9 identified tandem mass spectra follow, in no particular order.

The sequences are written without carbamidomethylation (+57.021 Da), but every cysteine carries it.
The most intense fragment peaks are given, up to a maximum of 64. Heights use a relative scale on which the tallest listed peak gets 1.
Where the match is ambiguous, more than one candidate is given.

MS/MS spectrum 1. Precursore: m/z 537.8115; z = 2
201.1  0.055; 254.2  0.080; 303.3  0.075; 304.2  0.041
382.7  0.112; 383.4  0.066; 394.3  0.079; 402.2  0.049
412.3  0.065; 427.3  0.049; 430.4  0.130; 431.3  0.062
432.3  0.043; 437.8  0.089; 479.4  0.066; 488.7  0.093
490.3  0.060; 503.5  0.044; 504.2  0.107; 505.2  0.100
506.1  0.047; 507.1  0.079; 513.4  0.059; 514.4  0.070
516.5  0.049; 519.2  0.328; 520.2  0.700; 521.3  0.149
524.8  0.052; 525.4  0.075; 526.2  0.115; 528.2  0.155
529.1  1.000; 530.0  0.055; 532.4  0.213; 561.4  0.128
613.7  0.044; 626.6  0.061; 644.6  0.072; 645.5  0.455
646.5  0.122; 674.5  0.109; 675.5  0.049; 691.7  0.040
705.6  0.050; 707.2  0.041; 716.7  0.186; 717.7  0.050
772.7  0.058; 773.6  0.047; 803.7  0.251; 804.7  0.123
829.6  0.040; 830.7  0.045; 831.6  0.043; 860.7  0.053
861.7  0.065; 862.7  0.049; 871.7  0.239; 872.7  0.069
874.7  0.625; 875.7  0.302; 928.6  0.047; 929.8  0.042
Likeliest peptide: VTASALTQVGK
How sure: almost certain
Molecular formula: C46H83N13O16
Share of listed intensity explained: 55%
Protein: Jacalin-type lectin domain-containing protein (SELMODRAFT_417619, D8S316)
Residues the ladder does not order: none
Fragment assignments: 254.2 is b3-H2O; 303.3 is y3; 412.3 is b5-H2O; 430.4 is b5; 437.8 is y9^2; 488.7 is y10^2; 514.4 is y5-H2O; 525.4 is b6-H2O; 529.1 is precursor-H2O^2; 532.4 is y5; 644.6 is b7; 645.5 is y6; 646.5 is y6 13C; 716.7 is y7; 717.7 is y7 13C; 772.7 is b8; 803.7 is y8; 804.7 is y8 13C; 871.7 is b9; 872.7 is b9 13C; 874.7 is y9; 875.7 is y9 13C; 928.6 is b10

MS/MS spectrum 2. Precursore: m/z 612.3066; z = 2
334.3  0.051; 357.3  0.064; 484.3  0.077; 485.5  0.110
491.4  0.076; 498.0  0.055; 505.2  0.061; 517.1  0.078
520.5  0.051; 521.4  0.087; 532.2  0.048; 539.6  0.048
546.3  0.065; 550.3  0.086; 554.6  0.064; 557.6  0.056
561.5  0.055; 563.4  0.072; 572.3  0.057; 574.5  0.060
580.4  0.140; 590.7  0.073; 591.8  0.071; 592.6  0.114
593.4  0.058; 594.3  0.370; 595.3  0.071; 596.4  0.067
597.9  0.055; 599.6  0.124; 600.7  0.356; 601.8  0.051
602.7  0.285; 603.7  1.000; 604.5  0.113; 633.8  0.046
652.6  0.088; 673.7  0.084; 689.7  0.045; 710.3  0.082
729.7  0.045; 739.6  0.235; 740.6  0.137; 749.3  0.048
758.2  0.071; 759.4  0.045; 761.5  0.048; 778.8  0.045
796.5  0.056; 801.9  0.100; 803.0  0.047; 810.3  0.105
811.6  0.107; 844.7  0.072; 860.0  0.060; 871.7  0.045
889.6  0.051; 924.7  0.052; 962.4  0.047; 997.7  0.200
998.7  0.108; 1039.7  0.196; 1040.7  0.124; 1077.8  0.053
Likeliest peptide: ALDNAFTWASK
How sure: almost certain
Molecular formula: C56H82N14O17
Share of listed intensity explained: 33%
Residues the ladder does not order: A1-L2, N4-A5, W8-S10
Fragment assignments: 485.5 is b5; 491.4 is y4; 574.5 is y5-H2O; 592.6 is y5; 593.4 is y5 13C; 603.7 is precursor-H2O^2; 739.6 is y6; 740.6 is y6 13C; 924.7 is y8; 1039.7 is y9; 1040.7 is y9 13C; 1077.8 is b10

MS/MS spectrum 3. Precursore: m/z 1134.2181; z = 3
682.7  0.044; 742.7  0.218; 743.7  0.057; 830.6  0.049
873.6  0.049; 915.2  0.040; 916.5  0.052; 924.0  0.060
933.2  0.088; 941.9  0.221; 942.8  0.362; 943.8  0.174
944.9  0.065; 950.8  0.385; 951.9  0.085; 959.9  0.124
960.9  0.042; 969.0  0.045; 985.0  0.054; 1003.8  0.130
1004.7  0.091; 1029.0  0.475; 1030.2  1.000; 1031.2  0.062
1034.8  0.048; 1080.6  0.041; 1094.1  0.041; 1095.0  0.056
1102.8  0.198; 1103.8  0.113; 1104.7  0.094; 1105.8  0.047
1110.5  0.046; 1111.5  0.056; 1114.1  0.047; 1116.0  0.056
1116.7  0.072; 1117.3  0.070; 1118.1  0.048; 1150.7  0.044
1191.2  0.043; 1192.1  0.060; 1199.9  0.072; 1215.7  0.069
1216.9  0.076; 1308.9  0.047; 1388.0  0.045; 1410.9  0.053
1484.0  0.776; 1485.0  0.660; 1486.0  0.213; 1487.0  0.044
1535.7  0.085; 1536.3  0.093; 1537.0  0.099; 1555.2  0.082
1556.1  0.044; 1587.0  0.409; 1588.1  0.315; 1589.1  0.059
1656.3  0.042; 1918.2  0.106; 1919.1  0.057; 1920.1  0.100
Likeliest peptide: TKPYGPFGTSTSGTSFETAPGNIVSFFGYASPK
How sure: highly likely
Molecular formula: C157H226N36O49
Share of listed intensity explained: 41%
Protein: Jacalin-type lectin domain-containing protein (SELMODRAFT_411518, D8RI71)
Residues the ladder does not order: T1-E17, P20-N22, F26-A30, S31-K33
Fragment assignments: 742.7 is y14^2; 830.6 is b8-H2O; 873.6 is b17^2; 915.2 is b18-H2O^2; 916.5 is y8; 950.8 is b19-H2O^2; 959.9 is b19^2; 1003.8 is y9; 1004.7 is y9 13C; 1102.8 is y10; 1103.8 is y10 13C; 1199.9 is b24^2; 1215.7 is y11; 1484.0 is y14; 1485.0 is y14 13C; 1535.7 is b30^2; 1537.0 is y15-H2O; 1555.2 is y15; 1556.1 is y15 13C; 1656.3 is y16; 1918.2 is b19; 1919.1 is b19 13C

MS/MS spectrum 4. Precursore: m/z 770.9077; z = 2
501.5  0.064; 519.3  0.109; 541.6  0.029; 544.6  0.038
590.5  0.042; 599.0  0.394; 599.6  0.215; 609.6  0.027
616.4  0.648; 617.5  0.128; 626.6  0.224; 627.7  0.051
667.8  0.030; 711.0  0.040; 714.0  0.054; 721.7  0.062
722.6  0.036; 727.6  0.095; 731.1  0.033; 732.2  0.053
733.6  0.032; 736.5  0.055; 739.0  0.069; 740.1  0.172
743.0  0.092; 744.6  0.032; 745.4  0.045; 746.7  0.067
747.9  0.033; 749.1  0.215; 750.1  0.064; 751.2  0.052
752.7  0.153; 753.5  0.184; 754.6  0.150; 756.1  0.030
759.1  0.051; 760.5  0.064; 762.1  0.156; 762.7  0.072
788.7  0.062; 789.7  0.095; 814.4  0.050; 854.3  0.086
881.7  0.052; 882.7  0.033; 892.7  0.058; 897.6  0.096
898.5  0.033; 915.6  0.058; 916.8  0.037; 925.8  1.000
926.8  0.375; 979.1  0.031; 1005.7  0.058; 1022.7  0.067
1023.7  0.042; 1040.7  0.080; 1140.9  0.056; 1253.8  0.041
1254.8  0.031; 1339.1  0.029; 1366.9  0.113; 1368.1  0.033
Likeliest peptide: SAADRDPTTPAGIIR
How sure: almost certain
Molecular formula: C64H109N21O23
Share of listed intensity explained: 55%
Residues the ladder does not order: S1-D4, P7-T8, P10-I13
Fragment assignments: 501.5 is b5; 599.0 is y11^2; 609.6 is y6-NH3; 616.4 is b6; 617.5 is b6 13C; 626.6 is y6; 627.7 is y6 13C; 727.6 is y7; 762.1 is precursor-H2O^2; 897.6 is b9-H2O; 915.6 is b9; 916.8 is b9 13C; 925.8 is y9; 926.8 is y9 13C; 1022.7 is y10-H2O; 1040.7 is y10; 1253.8 is b13; 1254.8 is b13 13C; 1366.9 is b14; 1368.1 is b14 13C

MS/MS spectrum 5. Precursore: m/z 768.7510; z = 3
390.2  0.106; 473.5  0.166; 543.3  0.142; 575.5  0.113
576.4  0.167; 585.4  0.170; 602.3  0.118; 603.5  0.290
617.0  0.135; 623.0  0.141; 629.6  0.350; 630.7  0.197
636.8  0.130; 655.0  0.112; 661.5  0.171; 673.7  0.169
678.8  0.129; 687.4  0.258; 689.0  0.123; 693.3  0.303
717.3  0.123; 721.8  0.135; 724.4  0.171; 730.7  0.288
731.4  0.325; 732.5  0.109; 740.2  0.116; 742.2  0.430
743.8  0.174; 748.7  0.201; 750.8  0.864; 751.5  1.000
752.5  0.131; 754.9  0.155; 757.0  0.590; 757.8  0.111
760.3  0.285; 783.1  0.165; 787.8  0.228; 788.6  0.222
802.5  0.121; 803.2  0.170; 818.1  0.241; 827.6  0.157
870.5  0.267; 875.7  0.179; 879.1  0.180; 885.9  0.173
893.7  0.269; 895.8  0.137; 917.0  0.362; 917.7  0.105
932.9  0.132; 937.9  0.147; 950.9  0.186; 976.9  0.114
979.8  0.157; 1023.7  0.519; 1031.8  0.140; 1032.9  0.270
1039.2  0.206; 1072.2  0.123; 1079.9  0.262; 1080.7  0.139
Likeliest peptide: FDAVLDTIGVETTEALGVNVLK
How sure: highly likely
Molecular formula: C103H170N24O35
Share of listed intensity explained: 11%
Residues the ladder does not order: F1-A15, G17-V18, N19-K22
Fragment assignments: 473.5 is y4; 629.6 is y6; 724.4 is y7-H2O; 742.2 is y7; 917.0 is b18^2

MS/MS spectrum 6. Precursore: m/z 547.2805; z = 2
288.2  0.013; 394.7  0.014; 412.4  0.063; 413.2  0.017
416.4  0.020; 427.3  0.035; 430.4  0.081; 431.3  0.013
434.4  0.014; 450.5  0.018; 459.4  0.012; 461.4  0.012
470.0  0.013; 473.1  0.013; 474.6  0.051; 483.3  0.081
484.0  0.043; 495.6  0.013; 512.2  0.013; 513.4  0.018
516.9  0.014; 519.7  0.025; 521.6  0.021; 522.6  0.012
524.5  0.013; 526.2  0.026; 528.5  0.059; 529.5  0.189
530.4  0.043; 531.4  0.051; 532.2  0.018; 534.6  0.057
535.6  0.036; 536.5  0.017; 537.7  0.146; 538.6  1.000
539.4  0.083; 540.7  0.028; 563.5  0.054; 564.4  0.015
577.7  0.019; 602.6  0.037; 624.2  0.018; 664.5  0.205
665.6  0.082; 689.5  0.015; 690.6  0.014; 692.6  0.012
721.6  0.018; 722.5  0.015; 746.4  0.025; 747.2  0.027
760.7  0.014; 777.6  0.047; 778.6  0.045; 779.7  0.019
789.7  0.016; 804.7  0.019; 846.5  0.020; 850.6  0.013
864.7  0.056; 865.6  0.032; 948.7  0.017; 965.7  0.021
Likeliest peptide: GATSITEWTK
How sure: almost certain
Molecular formula: C48H76N12O17
Share of listed intensity explained: 56%
Protein: Sialate O-acetylesterase domain-containing protein (SELMODRAFT_122285, D8SPS0)
Residues the ladder does not order: G1-A2, E7-K10
Fragment assignments: 412.4 is b5-H2O; 413.2 is b5-H2O 13C; 416.4 is y3-H2O; 430.4 is b5; 431.3 is b5 13C; 483.3 is y8^2; 531.4 is b6; 538.6 is precursor-H2O^2; 563.5 is y4; 564.4 is y4 13C; 664.5 is y5; 665.6 is y5 13C; 777.6 is y6; 864.7 is y7; 865.6 is y7 13C; 965.7 is y8

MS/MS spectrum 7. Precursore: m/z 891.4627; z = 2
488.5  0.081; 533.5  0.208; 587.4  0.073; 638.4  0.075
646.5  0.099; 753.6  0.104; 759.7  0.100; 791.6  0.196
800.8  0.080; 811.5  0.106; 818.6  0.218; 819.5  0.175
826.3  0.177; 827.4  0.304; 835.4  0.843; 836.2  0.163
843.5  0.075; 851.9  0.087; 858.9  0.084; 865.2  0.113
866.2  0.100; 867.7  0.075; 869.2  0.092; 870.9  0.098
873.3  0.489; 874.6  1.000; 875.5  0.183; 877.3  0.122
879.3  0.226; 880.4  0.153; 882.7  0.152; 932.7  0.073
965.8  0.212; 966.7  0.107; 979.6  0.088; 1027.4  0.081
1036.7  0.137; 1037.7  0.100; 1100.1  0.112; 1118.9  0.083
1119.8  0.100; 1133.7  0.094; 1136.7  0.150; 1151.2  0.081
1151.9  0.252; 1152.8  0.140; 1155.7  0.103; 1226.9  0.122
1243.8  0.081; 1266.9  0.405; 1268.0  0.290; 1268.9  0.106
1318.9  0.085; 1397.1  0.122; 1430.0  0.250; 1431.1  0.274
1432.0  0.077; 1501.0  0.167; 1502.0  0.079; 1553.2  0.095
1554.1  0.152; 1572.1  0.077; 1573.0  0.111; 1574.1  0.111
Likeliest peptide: LPAAYDDAFTALSWLK
How sure: almost certain
Molecular formula: C85H124N18O24
Share of listed intensity explained: 42%
Residues the ladder does not order: T10-A11, S13-K16
Fragment assignments: 488.5 is a5; 533.5 is y4; 646.5 is y5; 800.8 is y7-H2O; 818.6 is y7; 835.4 is y15^2; 882.7 is precursor-H2O^2; 965.8 is y8; 966.7 is y8 13C; 1036.7 is y9; 1037.7 is y9 13C; 1136.7 is b11; 1151.9 is y10; 1152.8 is y10 13C; 1266.9 is y11; 1268.0 is y11 13C; 1318.9 is b13-H2O; 1430.0 is y12; 1431.1 is y12 13C; 1501.0 is y13; 1502.0 is y13 13C; 1572.1 is y14

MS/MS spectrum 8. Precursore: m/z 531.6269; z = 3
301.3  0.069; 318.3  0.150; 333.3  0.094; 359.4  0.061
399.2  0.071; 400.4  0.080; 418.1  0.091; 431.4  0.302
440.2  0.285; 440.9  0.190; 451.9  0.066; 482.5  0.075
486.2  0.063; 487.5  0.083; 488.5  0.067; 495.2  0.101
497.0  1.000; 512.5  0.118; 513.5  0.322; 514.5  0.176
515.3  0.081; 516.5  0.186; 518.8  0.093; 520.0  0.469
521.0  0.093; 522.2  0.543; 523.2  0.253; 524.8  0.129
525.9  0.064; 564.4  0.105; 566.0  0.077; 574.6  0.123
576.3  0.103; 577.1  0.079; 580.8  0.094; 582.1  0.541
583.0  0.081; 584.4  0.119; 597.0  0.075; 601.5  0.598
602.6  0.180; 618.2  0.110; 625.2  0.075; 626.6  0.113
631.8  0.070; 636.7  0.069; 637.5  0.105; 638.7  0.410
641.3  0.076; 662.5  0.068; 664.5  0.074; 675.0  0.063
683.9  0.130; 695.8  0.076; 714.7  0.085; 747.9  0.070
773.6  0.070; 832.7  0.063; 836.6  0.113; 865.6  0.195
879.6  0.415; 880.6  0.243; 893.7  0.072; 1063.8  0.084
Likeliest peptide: NPTPAPTEALAVLNGK
How sure: highly likely
Molecular formula: C70H117N19O23
Share of listed intensity explained: 45%
Residues the ladder does not order: N1-T3, P4-A9, G15-K16
Fragment assignments: 318.3 is y3; 431.4 is y4; 440.2 is b9^2; 497.0 is b10^2; 512.5 is y5-H2O; 582.1 is b12^2; 601.5 is y6; 602.6 is y6 13C; 638.7 is b13^2; 641.3 is y13^2; 662.5 is b7-NH3; 695.8 is b14^2; 714.7 is y7; 879.6 is b9; 880.6 is b9 13C; 1063.8 is b11

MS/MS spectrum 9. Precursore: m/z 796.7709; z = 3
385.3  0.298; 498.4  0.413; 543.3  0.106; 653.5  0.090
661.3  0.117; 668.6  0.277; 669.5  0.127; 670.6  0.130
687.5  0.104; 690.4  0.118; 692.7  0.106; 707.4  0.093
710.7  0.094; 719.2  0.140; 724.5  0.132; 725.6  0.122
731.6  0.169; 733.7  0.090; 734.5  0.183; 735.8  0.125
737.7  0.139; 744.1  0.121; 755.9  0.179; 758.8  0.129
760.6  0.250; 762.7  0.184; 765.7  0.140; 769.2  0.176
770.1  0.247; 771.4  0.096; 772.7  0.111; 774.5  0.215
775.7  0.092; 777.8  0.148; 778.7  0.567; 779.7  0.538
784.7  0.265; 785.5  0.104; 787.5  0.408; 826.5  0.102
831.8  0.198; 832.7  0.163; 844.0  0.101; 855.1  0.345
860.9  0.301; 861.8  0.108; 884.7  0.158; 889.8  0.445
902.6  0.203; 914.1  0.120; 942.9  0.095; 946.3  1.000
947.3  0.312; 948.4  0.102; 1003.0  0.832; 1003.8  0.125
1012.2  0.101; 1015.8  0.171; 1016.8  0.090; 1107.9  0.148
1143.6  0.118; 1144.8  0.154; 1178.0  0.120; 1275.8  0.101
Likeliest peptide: IGIFDGGEILQASQQYGLLPIR
How sure: highly likely
Molecular formula: C109H174N28O32
Share of listed intensity explained: 38%
Protein: Transferrin-like domain-containing protein (SELMODRAFT_4055, D8SR60)
Residues the ladder does not order: I1-I9, A12-Q15, P20-I21
Fragment assignments: 385.3 is y3; 498.4 is y4; 668.6 is y6; 669.5 is y6 13C; 687.5 is y12^2; 744.1 is y13^2; 831.8 is y7; 860.9 is b16^2; 889.8 is b17^2; 902.6 is b9; 946.3 is b18^2; 1003.0 is b19^2; 1015.8 is b10; 1016.8 is b10 13C; 1107.9 is b21^2; 1143.6 is b11

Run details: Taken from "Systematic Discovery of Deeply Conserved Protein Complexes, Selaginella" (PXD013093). organism=Selaginella moellendorffii. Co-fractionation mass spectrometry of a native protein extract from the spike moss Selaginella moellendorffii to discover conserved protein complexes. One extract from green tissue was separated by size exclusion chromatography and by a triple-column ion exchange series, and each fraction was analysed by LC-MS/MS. The peptides result from digestion with trypsin. Instrument for these spectra: Orbitrap Fusion Lumos. MS2 resolution: low (0.5 m/z tolerance).